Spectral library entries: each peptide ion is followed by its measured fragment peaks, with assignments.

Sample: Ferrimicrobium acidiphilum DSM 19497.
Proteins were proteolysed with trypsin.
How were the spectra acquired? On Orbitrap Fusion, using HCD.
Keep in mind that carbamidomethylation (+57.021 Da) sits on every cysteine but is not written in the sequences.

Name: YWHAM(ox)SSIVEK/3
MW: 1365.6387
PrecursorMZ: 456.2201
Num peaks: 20
129.101 15 y1-H2O
136.047 10
136.075 87 Y immonium
146.275 12
162.282 12
173.399 100
313.742 16
324.144 16 internal WH
375.226 21 y3
406.522 17
419.520 14
509.257 22 y9²⁺
509.754 23
593.784 24 y10-NH3²⁺
602.293 22 y10²⁺
602.799 33
662.366 19
816.447 17 y8-CH4SO
838.247 16
880.449 21 y8
Confidence: 0.99

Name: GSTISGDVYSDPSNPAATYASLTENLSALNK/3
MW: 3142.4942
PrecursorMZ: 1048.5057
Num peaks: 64
173.390 10
228.097 10 b3-H2O
261.155 25 y2
318.181 29
323.171 10
341.181 15 b4-H2O
359.192 7 b4
374.239 16 y3
389.256 7
417.249 8
445.276 25 y4
532.309 34 y5
600.264 8 b7-H2O
618.274 9 b7
621.298 8
645.395 9 y6
681.321 10
689.342 6 a8
699.330 22 b8-H2O
717.342 35 b8
724.278 9
759.436 23 y7
774.847 7
840.418 51
844.381 9
852.396 9
862.395 18 b9-H2O
873.434 7
880.406 21 b9
882.456 11 y17²⁺
888.480 37 y8
890.463 7
933.413 8
949.429 7 b10-H2O
967.436 12 b10
972.505 6 y9-NH3
986.421 10
989.526 100 y9
1004.430 11
1023.019 9 y20-NH3²⁺
1031.528 17 y20²⁺
1064.466 9
1082.465 34 b11
1102.608 33 y10
1171.632 8 y11-H2O
1172.629 9 y11-H2O M+1
1189.643 86 y11
1214.588 10
1260.679 84 y12
1266.552 8 b13
1307.104 8
1344.571 7
1362.580 15 b14-H2O
1380.595 45 b14
1423.741 32 y13
1524.788 30 y14
1530.714 6
1595.830 17 y15
1619.718 12 b17
1679.827 59
1702.756 13 b18-H2O
1720.772 7 b18
1745.919 6 y17-H2O
1763.918 13 y17
Confidence: 0.99

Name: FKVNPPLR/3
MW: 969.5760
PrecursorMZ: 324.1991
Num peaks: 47
100.351 3
108.444 3
111.219 3
115.692 3
120.081 36 F immonium
123.117 12
123.901 3
129.102 18
132.568 3
136.277 4
143.094 8
161.208 4
171.126 8
173.404 8
175.119 29 y1
183.150 8
184.133 7
184.169 4
193.008 4
198.125 5
202.108 16
238.157 6
241.658 15 y4²⁺
258.171 7
274.291 4
276.170 6 b2
281.652 6
284.683 5
285.185 8
288.203 13 y2
290.165 6 y5-NH3²⁺
297.192 5
328.165 6
334.728 7
353.182 14
368.230 6 y3-NH3
375.238 8 b3
385.257 100 y3
408.742 5
427.236 6
444.263 15
472.255 6 b4-NH3
482.310 25 y4
489.283 10 b4
585.373 5
596.353 8 y5
817.220 5
Confidence: 0.99